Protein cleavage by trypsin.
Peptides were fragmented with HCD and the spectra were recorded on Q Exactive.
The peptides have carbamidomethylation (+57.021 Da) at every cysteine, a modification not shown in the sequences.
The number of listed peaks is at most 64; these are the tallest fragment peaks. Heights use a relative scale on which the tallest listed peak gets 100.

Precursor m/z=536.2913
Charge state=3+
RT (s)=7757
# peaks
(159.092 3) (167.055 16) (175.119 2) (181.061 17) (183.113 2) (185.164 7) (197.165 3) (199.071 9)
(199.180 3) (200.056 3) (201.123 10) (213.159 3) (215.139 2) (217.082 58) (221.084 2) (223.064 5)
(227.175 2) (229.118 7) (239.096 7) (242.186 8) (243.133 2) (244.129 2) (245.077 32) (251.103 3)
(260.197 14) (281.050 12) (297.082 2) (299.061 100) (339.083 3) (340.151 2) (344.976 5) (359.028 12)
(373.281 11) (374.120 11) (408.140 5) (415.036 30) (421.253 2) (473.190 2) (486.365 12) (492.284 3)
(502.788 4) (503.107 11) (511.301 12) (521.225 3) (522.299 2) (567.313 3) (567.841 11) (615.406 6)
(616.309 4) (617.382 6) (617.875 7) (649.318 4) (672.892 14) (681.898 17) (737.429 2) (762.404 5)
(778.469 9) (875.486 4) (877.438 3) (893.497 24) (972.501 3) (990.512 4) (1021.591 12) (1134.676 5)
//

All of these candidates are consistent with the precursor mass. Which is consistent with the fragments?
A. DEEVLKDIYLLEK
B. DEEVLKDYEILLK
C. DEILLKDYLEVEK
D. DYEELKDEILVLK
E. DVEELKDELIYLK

Answer: B
Ion types: b and y; matched: 11 for A, 15 for B, 3 for C, 2 for D and 8 for E.

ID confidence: very strong
Interpreted peaks: y2 at 260.197; y3 at 373.281; y4 at 486.365; y5 at 615.406; y6 at 778.469; y7 at 893.497; y8 at 1021.591; y8++ at 511.301; y9 at 1134.676; y9++ at 567.841; y10++ at 617.382; y11++ at 681.898; b2 at 245.077; b3 at 374.120; b4 at 473.190; y2-H2O at 242.186; y7-H2O at 875.486; y8-NH3++ at 502.788; y11-H2O++ at 672.892; a2 at 217.082; int VL-CO at 185.164; int IL-CO at 199.180; int EV-CO at 201.123; int VL at 213.159; int EI-CO at 215.139; int IL at 227.175; int EV at 229.118; int EI at 243.133; int KD at 244.129; int DYE at 408.140; int DYEI at 521.225